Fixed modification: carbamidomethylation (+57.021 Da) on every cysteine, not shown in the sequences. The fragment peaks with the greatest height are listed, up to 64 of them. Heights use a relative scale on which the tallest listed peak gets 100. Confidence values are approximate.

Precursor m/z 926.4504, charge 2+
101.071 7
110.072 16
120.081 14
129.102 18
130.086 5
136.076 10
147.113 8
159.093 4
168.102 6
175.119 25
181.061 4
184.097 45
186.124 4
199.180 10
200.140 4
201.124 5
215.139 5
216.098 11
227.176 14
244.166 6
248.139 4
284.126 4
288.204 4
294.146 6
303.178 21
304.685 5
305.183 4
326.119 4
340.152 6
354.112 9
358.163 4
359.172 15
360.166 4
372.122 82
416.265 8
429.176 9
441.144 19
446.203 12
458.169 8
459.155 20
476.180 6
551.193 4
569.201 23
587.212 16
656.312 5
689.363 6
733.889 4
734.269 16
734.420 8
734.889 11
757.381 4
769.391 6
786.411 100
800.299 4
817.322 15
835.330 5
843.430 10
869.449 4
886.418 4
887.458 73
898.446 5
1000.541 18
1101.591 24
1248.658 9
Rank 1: CK(+100.02)SQFTITPGSEQIR (99%)
Modifications: succinylation on K2; Theoretical neutral mass: 1850.8833 Da; Precursor mass error: +1.6 ppm; Protein match: Aconitate hydratase, mitochondrial (Aco2, Q99KI0)
Peak assignments:
786.41  y7
372.12  b2-NH3
887.46  y8
175.12  y1
1101.59  y10
459.16  b3-NH3
1000.54  y9
587.21  b4-NH3
120.08  immonium F
216.10  int(SQ)
1248.66  y11
416.27  y3
458.17  b3-H2O
101.07  immonium Q
476.18  b3
769.39  y7-NH3
689.36  y6
835.33  b6-NH3
215.14  int(TI)
288.20  y2
869.45  y8-H2O

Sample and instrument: The sample comes from Mus musculus. Recorded for this sample: strain: C57BL/6; material: brain tissue; treatment: sham (saline injection); time: 3 days after surgery; extract: succinyllysine-enriched peptides. Digested with trypsin. For these measurements the instrument was Q Exactive HF and fragmentation was done by HCD.